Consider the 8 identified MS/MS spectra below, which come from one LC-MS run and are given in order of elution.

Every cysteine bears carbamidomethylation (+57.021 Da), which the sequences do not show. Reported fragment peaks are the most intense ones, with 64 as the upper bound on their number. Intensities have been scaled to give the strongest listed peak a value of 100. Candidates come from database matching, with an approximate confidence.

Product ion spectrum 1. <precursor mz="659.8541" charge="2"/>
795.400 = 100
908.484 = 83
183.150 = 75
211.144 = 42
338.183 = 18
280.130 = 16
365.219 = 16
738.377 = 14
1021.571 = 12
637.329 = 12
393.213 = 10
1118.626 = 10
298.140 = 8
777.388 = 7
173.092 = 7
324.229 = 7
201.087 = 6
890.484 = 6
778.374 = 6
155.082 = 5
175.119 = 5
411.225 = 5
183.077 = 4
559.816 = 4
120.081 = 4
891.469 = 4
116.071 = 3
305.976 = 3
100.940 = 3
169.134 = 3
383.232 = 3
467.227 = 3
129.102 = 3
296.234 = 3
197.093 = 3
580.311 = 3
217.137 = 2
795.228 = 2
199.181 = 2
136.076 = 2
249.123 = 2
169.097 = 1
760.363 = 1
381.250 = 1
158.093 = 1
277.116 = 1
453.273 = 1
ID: EAPIIGTGIEYR, probability 99%
Mods: none; Mass error: +0.6 ppm; Matched intensity: 89%; Cleavages seen: 10 of 11; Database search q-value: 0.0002
Ions assigned:
795.400 = 100 "y7"
908.484 = 83 "y8"
183.150 = 75 "internal-PI-CO"
211.144 = 42 "internal-PI"
338.183 = 18 "y2"
280.130 = 16 "b3-H2O"
365.219 = 16 "unassigned"
738.377 = 14 "y6"
1021.571 = 12 "y9"
637.329 = 12 "y5"
393.213 = 10 "b4-H2O"
1118.626 = 10 "y10"
298.140 = 8 "b3"
777.388 = 7 "y7-H2O"
173.092 = 7 "a2"
324.229 = 7 "internal-PII"
201.087 = 6 "b2"
890.484 = 6 "y8-H2O"
778.374 = 6 "y7-NH3"
155.082 = 5 "unassigned"
175.119 = 5 "y1"
411.225 = 5 "b4"
183.077 = 4 "b2-H2O"
559.816 = 4 "y10++"
120.081 = 4 "unassigned"
891.469 = 4 "y8-NH3"
116.071 = 3 "unassigned"
305.976 = 3 "unassigned"
100.940 = 3 "unassigned"
169.134 = 3 "unassigned"
383.232 = 3 "a4"
467.227 = 3 "y3"
129.102 = 3 "unassigned"
296.234 = 3 "unassigned"
197.093 = 3 "unassigned"
580.311 = 3 "y4"
217.137 = 2 "unassigned"
795.228 = 2 "unassigned"
199.181 = 2 "unassigned"
136.076 = 2 "imm(Y)"
249.123 = 2 "unassigned"
169.097 = 1 "internal-AP"
760.363 = 1 "unassigned"
381.250 = 1 "internal-PIIG"
158.093 = 1 "y1-NH3"
277.116 = 1 "unassigned"
453.273 = 1 "unassigned"

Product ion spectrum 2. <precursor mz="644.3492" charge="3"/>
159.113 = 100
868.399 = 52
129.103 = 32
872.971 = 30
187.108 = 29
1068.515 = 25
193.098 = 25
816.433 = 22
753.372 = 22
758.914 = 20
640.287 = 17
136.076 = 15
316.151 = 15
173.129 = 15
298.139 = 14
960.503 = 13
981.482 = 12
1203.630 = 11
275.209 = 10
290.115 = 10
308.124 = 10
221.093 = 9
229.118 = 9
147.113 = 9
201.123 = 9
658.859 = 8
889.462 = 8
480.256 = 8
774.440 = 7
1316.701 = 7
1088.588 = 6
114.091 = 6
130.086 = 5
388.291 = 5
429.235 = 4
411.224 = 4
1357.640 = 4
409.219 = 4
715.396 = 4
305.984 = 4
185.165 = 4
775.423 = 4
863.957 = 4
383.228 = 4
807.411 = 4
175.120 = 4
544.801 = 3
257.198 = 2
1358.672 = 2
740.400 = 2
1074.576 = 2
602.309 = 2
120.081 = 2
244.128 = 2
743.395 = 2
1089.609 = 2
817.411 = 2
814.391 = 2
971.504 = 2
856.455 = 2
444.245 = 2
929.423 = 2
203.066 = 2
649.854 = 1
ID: SVIDSILDKADEQEIKK, probability 99%
Mods: none; Mass error: -0.1 ppm; Matched intensity: 61%; Cleavages seen: 13 of 16; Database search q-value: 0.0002
Ions assigned:
159.113 = 100 "a2"
868.399 = 52 "unassigned"
129.103 = 32 "y1-H2O"
872.971 = 30 "y15++"
187.108 = 29 "b2"
1068.515 = 25 "unassigned"
193.098 = 25 "unassigned"
816.433 = 22 "y14++"
753.372 = 22 "unassigned"
758.914 = 20 "y13++"
640.287 = 17 "unassigned"
136.076 = 15 "unassigned"
316.151 = 15 "internal-IDS"
173.129 = 15 "internal-SI-CO"
298.139 = 14 "internal-IDS-H2O"
960.503 = 13 "y8"
981.482 = 12 "unassigned"
1203.630 = 11 "y10"
275.209 = 10 "y2"
290.115 = 10 "unassigned"
308.124 = 10 "unassigned"
221.093 = 9 "unassigned"
229.118 = 9 "internal-ID"
147.113 = 9 "y1"
201.123 = 9 "internal-SI"
658.859 = 8 "y11++"
889.462 = 8 "y7"
480.256 = 8 "unassigned"
774.440 = 7 "y6"
1316.701 = 7 "y11"
1088.588 = 6 "y9"
114.091 = 6 "unassigned"
130.086 = 5 "y1-NH3"
388.291 = 5 "y3"
429.235 = 4 "internal-IDSI"
411.224 = 4 "unassigned"
1357.640 = 4 "unassigned"
409.219 = 4 "unassigned"
715.396 = 4 "y12++"
305.984 = 4 "unassigned"
185.165 = 4 "unassigned"
775.423 = 4 "unassigned"
863.957 = 4 "y15-H2O++"
383.228 = 4 "unassigned"
807.411 = 4 "y14-H2O++"
175.120 = 4 "unassigned"
544.801 = 3 "y9++"
257.198 = 2 "y2-H2O"
1358.672 = 2 "unassigned"
740.400 = 2 "unassigned"
1074.576 = 2 "unassigned"
602.309 = 2 "y10++"
120.081 = 2 "unassigned"
244.128 = 2 "internal-DK"
743.395 = 2 "unassigned"
1089.609 = 2 "unassigned"
817.411 = 2 "unassigned"
814.391 = 2 "unassigned"
971.504 = 2 "unassigned"
856.455 = 2 "unassigned"
444.245 = 2 "unassigned"
929.423 = 2 "unassigned"
203.066 = 2 "internal-DS"
649.854 = 1 "y11-H2O++"
Likely co-fragmented peptide: GYSIDLCAYAR [z=2] - y1 175.120, b2 221.093, b3 308.124, y3 409.219, y4 480.256, y5 640.287, y6 753.372, y7 868.399, y8 981.482, y9 1068.515

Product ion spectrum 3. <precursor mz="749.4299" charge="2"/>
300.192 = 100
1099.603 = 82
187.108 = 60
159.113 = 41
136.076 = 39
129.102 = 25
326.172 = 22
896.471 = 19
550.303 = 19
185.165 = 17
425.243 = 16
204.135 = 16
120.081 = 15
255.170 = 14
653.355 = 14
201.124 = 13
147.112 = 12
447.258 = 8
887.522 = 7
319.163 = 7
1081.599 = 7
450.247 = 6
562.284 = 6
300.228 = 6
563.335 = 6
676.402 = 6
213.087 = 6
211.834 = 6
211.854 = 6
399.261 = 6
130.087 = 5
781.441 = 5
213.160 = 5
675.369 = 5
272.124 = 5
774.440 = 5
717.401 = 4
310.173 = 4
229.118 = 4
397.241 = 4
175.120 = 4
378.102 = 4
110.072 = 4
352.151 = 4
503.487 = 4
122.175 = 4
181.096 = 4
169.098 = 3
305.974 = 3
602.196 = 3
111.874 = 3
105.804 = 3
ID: SVLVPDLVLDKDGK, probability 99%
Mods: none; Mass error: +0.2 ppm; Matched intensity: 73%; Cleavages seen: 11 of 13; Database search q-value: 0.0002
Ions assigned:
300.192 = 100 "b3"
1099.603 = 82 "y10"
187.108 = 60 "b2"
159.113 = 41 "a2"
136.076 = 39 "unassigned"
129.102 = 25 "y1-H2O"
326.172 = 22 "internal-PDL"
896.471 = 19 "unassigned"
550.303 = 19 "y10++"
185.165 = 17 "internal-VL-CO"
425.243 = 16 "internal-LVPD"
204.135 = 16 "y2"
120.081 = 15 "unassigned"
255.170 = 14 "unassigned"
653.355 = 14 "internal-PDLVLD"
201.124 = 13 "internal-DL-CO"
147.112 = 12 "y1"
447.258 = 8 "y4"
887.522 = 7 "y8"
319.163 = 7 "y3"
1081.599 = 7 "y10-H2O"
450.247 = 6 "unassigned"
562.284 = 6 "y5"
300.228 = 6 "unassigned"
563.335 = 6 "unassigned"
676.402 = 6 "unassigned"
213.087 = 6 "internal-PD"
211.834 = 6 "unassigned"
211.854 = 6 "unassigned"
399.261 = 6 "b4"
130.087 = 5 "y1-NH3"
781.441 = 5 "unassigned"
213.160 = 5 "internal-VL"
675.369 = 5 "y6"
272.124 = 5 "unassigned"
774.440 = 5 "y7"
717.401 = 4 "unassigned"
310.173 = 4 "unassigned"
229.118 = 4 "internal-DL"
397.241 = 4 "unassigned"
175.120 = 4 "unassigned"
378.102 = 4 "unassigned"
110.072 = 4 "unassigned"
352.151 = 4 "unassigned"
503.487 = 4 "unassigned"
122.175 = 4 "unassigned"
181.096 = 4 "unassigned"
169.098 = 3 "b2-H2O"
305.974 = 3 "unassigned"
602.196 = 3 "unassigned"
111.874 = 3 "unassigned"
105.804 = 3 "unassigned"

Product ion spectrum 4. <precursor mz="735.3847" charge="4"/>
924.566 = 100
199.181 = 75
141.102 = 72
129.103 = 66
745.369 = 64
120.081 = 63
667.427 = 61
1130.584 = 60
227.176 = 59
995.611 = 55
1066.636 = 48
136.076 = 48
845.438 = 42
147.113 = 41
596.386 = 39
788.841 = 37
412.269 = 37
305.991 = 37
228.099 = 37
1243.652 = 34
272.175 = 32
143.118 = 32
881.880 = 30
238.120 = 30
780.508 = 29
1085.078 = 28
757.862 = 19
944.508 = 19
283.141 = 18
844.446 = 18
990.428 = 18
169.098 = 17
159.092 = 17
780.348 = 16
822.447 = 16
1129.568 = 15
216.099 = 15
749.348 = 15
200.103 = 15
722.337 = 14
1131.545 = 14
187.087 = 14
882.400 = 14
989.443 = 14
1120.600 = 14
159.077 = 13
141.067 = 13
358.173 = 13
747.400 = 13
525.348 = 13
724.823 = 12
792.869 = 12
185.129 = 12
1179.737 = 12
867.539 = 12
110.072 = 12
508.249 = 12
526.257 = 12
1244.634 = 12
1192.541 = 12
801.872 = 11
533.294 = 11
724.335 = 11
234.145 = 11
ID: GTSPANTAAGFGDHYAGLALAAGSLAALHKK, probability 90%
Mods: none; Mass error: -0.0 ppm; Matched intensity: 42%; Cleavages seen: 12 of 30; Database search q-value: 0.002
Ions assigned:
924.566 = 100 "y9"
199.181 = 75 "unassigned"
141.102 = 72 "unassigned"
129.103 = 66 "y1-H2O"
745.369 = 64 "unassigned"
120.081 = 63 "imm(F)"
667.427 = 61 "y6"
1130.584 = 60 "unassigned"
227.176 = 59 "unassigned"
995.611 = 55 "y10"
1066.636 = 48 "y11"
136.076 = 48 "imm(Y)"
845.438 = 42 "unassigned"
147.113 = 41 "y1"
596.386 = 39 "y5"
788.841 = 37 "unassigned"
412.269 = 37 "y3"
305.991 = 37 "unassigned"
228.099 = 37 "b3-H2O"
1243.652 = 34 "unassigned"
272.175 = 32 "unassigned"
143.118 = 32 "unassigned"
881.880 = 30 "unassigned"
238.120 = 30 "unassigned"
780.508 = 29 "y7"
1085.078 = 28 "unassigned"
757.862 = 19 "unassigned"
944.508 = 19 "unassigned"
283.141 = 18 "internal-PAN"
844.446 = 18 "unassigned"
990.428 = 18 "unassigned"
169.098 = 17 "unassigned"
159.092 = 17 "unassigned"
780.348 = 16 "unassigned"
822.447 = 16 "unassigned"
1129.568 = 15 "unassigned"
216.099 = 15 "internal-AGS"
749.348 = 15 "unassigned"
200.103 = 15 "internal-AAG"
722.337 = 14 "unassigned"
1131.545 = 14 "unassigned"
187.087 = 14 "unassigned"
882.400 = 14 "unassigned"
989.443 = 14 "unassigned"
1120.600 = 14 "unassigned"
159.077 = 13 "b2"
141.067 = 13 "b2-H2O"
358.173 = 13 "internal-ANTA"
747.400 = 13 "unassigned"
525.348 = 13 "y4"
724.823 = 12 "unassigned"
792.869 = 12 "unassigned"
185.129 = 12 "unassigned"
1179.737 = 12 "y12"
867.539 = 12 "y8"
110.072 = 12 "imm(H)"
508.249 = 12 "unassigned"
526.257 = 12 "unassigned"
1244.634 = 12 "unassigned"
1192.541 = 12 "unassigned"
801.872 = 11 "unassigned"
533.294 = 11 "unassigned"
724.335 = 11 "unassigned"
234.145 = 11 "unassigned"

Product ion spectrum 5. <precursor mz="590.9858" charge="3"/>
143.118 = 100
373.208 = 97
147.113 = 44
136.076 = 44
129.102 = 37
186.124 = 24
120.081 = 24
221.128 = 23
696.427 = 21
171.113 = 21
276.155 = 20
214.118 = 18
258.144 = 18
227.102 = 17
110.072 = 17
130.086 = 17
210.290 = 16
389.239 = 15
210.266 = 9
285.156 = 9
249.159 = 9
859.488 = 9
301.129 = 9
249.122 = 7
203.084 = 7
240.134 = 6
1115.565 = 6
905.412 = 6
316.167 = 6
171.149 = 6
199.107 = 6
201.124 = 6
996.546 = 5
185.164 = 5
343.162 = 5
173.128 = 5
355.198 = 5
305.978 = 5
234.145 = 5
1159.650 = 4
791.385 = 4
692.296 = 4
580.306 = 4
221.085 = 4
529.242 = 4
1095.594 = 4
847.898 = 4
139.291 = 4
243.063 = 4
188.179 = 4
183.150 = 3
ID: GLNVEVYHYPLIPEK, probability 99%
Mods: none; Mass error: +0.2 ppm; Matched intensity: 73%; Cleavages seen: 9 of 14; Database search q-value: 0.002
Ions assigned:
143.118 = 100 "a2"
373.208 = 97 "y3"
147.113 = 44 "y1"
136.076 = 44 "imm(Y)"
129.102 = 37 "y1-H2O"
186.124 = 24 "internal-NV-CO"
120.081 = 24 "unassigned"
221.128 = 23 "unassigned"
696.427 = 21 "y6"
171.113 = 21 "b2"
276.155 = 20 "y2"
214.118 = 18 "internal-NV"
258.144 = 18 "y2-H2O"
227.102 = 17 "internal-PE"
110.072 = 17 "imm(H)"
130.086 = 17 "y1-NH3"
210.290 = 16 "unassigned"
389.239 = 15 "unassigned"
210.266 = 9 "unassigned"
285.156 = 9 "b3"
249.159 = 9 "unassigned"
859.488 = 9 "y7"
301.129 = 9 "internal-YH"
249.122 = 7 "unassigned"
203.084 = 7 "unassigned"
240.134 = 6 "unassigned"
1115.565 = 6 "unassigned"
905.412 = 6 "unassigned"
316.167 = 6 "unassigned"
171.149 = 6 "unassigned"
199.107 = 6 "internal-PE-CO"
201.124 = 6 "unassigned"
996.546 = 5 "y8"
185.164 = 5 "unassigned"
343.162 = 5 "internal-NVE"
173.128 = 5 "unassigned"
355.198 = 5 "y3-H2O"
305.978 = 5 "unassigned"
234.145 = 5 "unassigned"
1159.650 = 4 "unassigned"
791.385 = 4 "unassigned"
692.296 = 4 "unassigned"
580.306 = 4 "y9++"
221.085 = 4 "unassigned"
529.242 = 4 "internal-EVYH"
1095.594 = 4 "unassigned"
847.898 = 4 "unassigned"
139.291 = 4 "unassigned"
243.063 = 4 "unassigned"
188.179 = 4 "unassigned"
183.150 = 3 "unassigned"

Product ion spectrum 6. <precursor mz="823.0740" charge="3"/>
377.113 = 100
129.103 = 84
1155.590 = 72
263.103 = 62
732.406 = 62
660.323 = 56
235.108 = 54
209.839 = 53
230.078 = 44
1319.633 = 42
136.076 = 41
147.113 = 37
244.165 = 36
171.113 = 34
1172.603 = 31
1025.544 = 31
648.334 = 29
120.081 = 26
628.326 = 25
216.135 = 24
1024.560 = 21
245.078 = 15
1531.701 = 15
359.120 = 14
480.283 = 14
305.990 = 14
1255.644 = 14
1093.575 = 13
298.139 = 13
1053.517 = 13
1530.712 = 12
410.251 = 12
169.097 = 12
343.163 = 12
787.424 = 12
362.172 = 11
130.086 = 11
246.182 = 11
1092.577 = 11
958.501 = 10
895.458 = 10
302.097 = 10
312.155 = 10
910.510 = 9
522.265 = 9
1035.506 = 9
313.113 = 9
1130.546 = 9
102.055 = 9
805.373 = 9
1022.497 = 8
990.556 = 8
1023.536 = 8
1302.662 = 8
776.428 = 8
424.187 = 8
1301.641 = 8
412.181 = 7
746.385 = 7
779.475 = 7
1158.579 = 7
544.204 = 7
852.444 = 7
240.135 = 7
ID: DFVSKELDTLPAEMDKTGVM[Oxidation]PK, probability 85%
Mods: oxidation on M20; Mass error: -0.8 ppm; Matched intensity: 39%; Cleavages seen: 9 of 21; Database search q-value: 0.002
Ions assigned:
377.113 = 100 "unassigned"
129.103 = 84 "y1-H2O"
1155.590 = 72 "unassigned"
263.103 = 62 "b2"
732.406 = 62 "unassigned"
660.323 = 56 "y12++"
235.108 = 54 "a2"
209.839 = 53 "unassigned"
230.078 = 44 "unassigned"
1319.633 = 42 "y12"
136.076 = 41 "unassigned"
147.113 = 37 "y1"
244.165 = 36 "y2"
171.113 = 34 "unassigned"
1172.603 = 31 "unassigned"
1025.544 = 31 "unassigned"
648.334 = 29 "y6"
120.081 = 26 "imm(F)"
628.326 = 25 "unassigned"
216.135 = 24 "unassigned"
1024.560 = 21 "unassigned"
245.078 = 15 "unassigned"
1531.701 = 15 "unassigned"
359.120 = 14 "unassigned"
480.283 = 14 "unassigned"
305.990 = 14 "unassigned"
1255.644 = 14 "unassigned"
1093.575 = 13 "unassigned"
298.139 = 13 "internal-PAE"
1053.517 = 13 "y19++"
1530.712 = 12 "unassigned"
410.251 = 12 "unassigned"
169.097 = 12 "unassigned"
343.163 = 12 "unassigned"
787.424 = 12 "unassigned"
362.172 = 11 "b3"
130.086 = 11 "y1-NH3"
246.182 = 11 "unassigned"
1092.577 = 11 "unassigned"
958.501 = 10 "y9-CH4SO"
895.458 = 10 "unassigned"
302.097 = 10 "unassigned"
312.155 = 10 "unassigned"
910.510 = 9 "unassigned"
522.265 = 9 "unassigned"
1035.506 = 9 "b9"
313.113 = 9 "unassigned"
1130.546 = 9 "unassigned"
102.055 = 9 "imm(E)"
805.373 = 9 "unassigned"
1022.497 = 8 "y9"
990.556 = 8 "unassigned"
1023.536 = 8 "unassigned"
1302.662 = 8 "unassigned"
776.428 = 8 "y7"
424.187 = 8 "unassigned"
1301.641 = 8 "y12-H2O"
412.181 = 7 "unassigned"
746.385 = 7 "unassigned"
779.475 = 7 "unassigned"
1158.579 = 7 "y11-CH4SO"
544.204 = 7 "internal-PAEMD"
852.444 = 7 "unassigned"
240.135 = 7 "unassigned"

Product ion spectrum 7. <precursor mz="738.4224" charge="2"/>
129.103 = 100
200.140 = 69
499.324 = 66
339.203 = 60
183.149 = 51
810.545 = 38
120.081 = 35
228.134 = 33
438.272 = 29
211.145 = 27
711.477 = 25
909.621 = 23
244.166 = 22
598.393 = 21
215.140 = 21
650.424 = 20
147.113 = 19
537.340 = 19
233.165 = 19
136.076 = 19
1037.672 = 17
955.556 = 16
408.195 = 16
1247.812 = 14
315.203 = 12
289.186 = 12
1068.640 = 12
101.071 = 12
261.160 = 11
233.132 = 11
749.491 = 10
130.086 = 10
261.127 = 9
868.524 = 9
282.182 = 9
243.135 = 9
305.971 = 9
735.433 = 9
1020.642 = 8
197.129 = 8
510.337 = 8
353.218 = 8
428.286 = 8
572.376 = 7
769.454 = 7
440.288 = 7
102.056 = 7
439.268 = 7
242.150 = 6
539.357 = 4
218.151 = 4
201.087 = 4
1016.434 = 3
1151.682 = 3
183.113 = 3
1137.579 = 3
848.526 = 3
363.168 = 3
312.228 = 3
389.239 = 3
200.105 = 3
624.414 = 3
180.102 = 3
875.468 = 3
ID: FLM[Oxidation]LSVNNILAPK, probability 90%
Mods: oxidation on M3; Mass error: +5.7 ppm; Matched intensity: 29%; Cleavages seen: 9 of 12; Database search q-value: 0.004
Ions assigned:
129.103 = 100 "y1-H2O"
200.140 = 69 "unassigned"
499.324 = 66 "unassigned"
339.203 = 60 "unassigned"
183.149 = 51 "unassigned"
810.545 = 38 "unassigned"
120.081 = 35 "imm(F)"
228.134 = 33 "unassigned"
438.272 = 29 "unassigned"
211.145 = 27 "unassigned"
711.477 = 25 "unassigned"
909.621 = 23 "unassigned"
244.166 = 22 "y2"
598.393 = 21 "unassigned"
215.140 = 21 "unassigned"
650.424 = 20 "unassigned"
147.113 = 19 "y1"
537.340 = 19 "unassigned"
233.165 = 19 "a2"
136.076 = 19 "unassigned"
1037.672 = 17 "unassigned"
955.556 = 16 "y9"
408.195 = 16 "b3"
1247.812 = 14 "unassigned"
315.203 = 12 "y3"
289.186 = 12 "unassigned"
1068.640 = 12 "y10"
101.071 = 12 "unassigned"
261.160 = 11 "b2"
233.132 = 11 "unassigned"
749.491 = 10 "unassigned"
130.086 = 10 "y1-NH3"
261.127 = 9 "unassigned"
868.524 = 9 "y8"
282.182 = 9 "unassigned"
243.135 = 9 "unassigned"
305.971 = 9 "unassigned"
735.433 = 9 "unassigned"
1020.642 = 8 "unassigned"
197.129 = 8 "unassigned"
510.337 = 8 "unassigned"
353.218 = 8 "unassigned"
428.286 = 8 "y4"
572.376 = 7 "unassigned"
769.454 = 7 "y7"
440.288 = 7 "unassigned"
102.056 = 7 "unassigned"
439.268 = 7 "unassigned"
242.150 = 6 "unassigned"
539.357 = 4 "unassigned"
218.151 = 4 "unassigned"
201.087 = 4 "unassigned"
1016.434 = 3 "unassigned"
1151.682 = 3 "y11-CH4SO"
183.113 = 3 "unassigned"
1137.579 = 3 "unassigned"
848.526 = 3 "unassigned"
363.168 = 3 "unassigned"
312.228 = 3 "unassigned"
389.239 = 3 "unassigned"
200.105 = 3 "unassigned"
624.414 = 3 "unassigned"
180.102 = 3 "unassigned"
875.468 = 3 "unassigned"

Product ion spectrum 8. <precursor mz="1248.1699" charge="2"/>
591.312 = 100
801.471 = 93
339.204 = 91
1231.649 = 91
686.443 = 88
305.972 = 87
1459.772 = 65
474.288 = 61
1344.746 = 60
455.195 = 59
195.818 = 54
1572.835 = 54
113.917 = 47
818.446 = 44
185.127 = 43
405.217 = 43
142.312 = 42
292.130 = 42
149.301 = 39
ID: ALATYYQLINLTDDVDVIDVLK, probability 90%
Mods: none; Mass error: +1.8 ppm; Matched intensity: 52%; Cleavages seen: 6 of 21; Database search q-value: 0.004
Ions assigned:
591.312 = 100 "unassigned"
801.471 = 93 "y7"
339.204 = 91 "b4-H2O"
1231.649 = 91 "y11"
686.443 = 88 "y6"
305.972 = 87 "unassigned"
1459.772 = 65 "unassigned"
474.288 = 61 "y4"
1344.746 = 60 "y12"
455.195 = 59 "internal-YYQ"
195.818 = 54 "unassigned"
1572.835 = 54 "unassigned"
113.917 = 47 "unassigned"
818.446 = 44 "unassigned"
185.127 = 43 "b2"
405.217 = 43 "unassigned"
142.312 = 42 "unassigned"
292.130 = 42 "internal-YQ"
149.301 = 39 "unassigned"

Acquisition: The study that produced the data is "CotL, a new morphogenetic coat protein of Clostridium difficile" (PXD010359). Sample source (organism): Clostridioides difficile 630. Experimental condition: strain: 630; material: spores; extract: total spore proteins, urea 8 M. enzyme=trypsin. Precursors were fragmented using HCD; instrument: Q Exactive HF.